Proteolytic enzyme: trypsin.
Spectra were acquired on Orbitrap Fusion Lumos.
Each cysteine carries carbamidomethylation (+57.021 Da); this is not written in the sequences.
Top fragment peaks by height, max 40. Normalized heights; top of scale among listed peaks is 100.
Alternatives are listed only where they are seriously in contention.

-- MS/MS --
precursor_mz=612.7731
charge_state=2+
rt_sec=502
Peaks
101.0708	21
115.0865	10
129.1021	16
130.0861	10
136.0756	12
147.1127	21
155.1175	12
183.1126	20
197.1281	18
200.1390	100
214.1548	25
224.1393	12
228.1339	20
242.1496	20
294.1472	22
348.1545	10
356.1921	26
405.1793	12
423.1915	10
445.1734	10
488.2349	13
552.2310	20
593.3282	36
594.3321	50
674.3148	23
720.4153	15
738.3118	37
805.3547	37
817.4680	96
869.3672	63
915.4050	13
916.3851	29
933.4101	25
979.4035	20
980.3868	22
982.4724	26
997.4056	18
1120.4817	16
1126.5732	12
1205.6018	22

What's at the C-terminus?
Residue: lysine (K).

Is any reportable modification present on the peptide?
Yes, namely oxidation on M8.

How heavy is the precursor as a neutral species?
1223.532 Da, i.e. (m/z − 1.00728) × 2.

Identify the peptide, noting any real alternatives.
1. NLQMWEEM(+15.99)K (confidence 0.99)

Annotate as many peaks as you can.
Q immonium 101.0708 | y1-18 129.1021 | y1-17 130.0861 | y1 147.1127 | a2 200.1390 | internal-LQ-28 214.1548 | b2 228.1339 | internal-LQ 242.1496 | y2 294.1472 | b3 356.1921 | y3-18 405.1793 | y3 423.1915 | internal-WEE 445.1734 | y4-64 488.2349 | y4 552.2310 | y5-64 674.3148 | y5 738.3118 | y6-64 805.3547 | y7-64 933.4101 | y7-18 979.4035 | y7-17 980.3868 | y7 997.4056

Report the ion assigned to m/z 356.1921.
The peak at m/z 356.1921 comes from b3, that is, the first 3 residues (NLQ), charge 1+.

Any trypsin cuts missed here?
No site was missed.

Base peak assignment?
m/z: 200.1390 | Ion: a2 | Description: the first 2 residues (NL), charge 1+, minus CO